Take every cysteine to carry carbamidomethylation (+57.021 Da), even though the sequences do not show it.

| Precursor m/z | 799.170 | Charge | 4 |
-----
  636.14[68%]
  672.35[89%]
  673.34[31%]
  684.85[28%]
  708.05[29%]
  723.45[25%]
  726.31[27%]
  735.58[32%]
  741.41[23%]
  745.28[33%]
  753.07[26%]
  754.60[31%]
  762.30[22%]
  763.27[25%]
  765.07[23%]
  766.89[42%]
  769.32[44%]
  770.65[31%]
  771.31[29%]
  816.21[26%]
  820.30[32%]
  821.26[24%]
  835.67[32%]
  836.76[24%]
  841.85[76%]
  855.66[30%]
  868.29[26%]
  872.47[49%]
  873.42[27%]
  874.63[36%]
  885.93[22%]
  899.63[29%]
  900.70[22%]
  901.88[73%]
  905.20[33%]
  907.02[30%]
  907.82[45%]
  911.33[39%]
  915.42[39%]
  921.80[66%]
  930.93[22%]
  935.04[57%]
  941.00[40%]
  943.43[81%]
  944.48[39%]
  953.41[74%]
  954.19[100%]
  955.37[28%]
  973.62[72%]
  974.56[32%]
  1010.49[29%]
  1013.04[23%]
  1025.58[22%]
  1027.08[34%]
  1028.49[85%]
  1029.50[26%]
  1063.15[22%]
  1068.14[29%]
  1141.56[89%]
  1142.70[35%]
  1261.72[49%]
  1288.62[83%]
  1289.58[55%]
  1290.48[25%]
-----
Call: DSNTIREVLLFPHM[Oxidation]KPEVQAAEPTVVKE 99%
Monoisotopic mass: 3192.6489 Da
Explained intensity: 40%
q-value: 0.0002
Protein: Lysine--tRNA ligase, cytoplasmic (krs1, Q9UUE6)
Order not shown by the fragments: D1-E7, H13-M14, P16-Q19, A21-E22, P23-E28
Annotation: 672.35 y6, 673.34 y6 13C, 816.21 b7, 835.67 b14++, 872.47 y8, 873.42 y8 13C, 899.63 b15++, 905.20 y16++, 915.42 b8, 943.43 y9, 944.48 y9 13C, 953.41 y17++, 1010.49 b9-H2O, 1027.08 y18++ or y27+++, 1028.49 b9, 1029.50 b9 13C, 1141.56 b10, 1142.70 b10 13C, 1261.72 b22++, 1288.62 b11, 1289.58 b11 13C

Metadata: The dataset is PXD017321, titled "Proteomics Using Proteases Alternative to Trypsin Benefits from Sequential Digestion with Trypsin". Sample: Schizosaccharomyces pombe OY26. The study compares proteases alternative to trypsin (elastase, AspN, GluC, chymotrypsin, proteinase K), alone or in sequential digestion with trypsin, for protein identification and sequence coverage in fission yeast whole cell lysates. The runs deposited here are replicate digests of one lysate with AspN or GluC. Proteins were digested with Asp-N. Instrument and fragmentation method: LTQ Orbitrap Elite, CID. Low-resolution MS/MS; allow 0.5 m/z on fragment masses.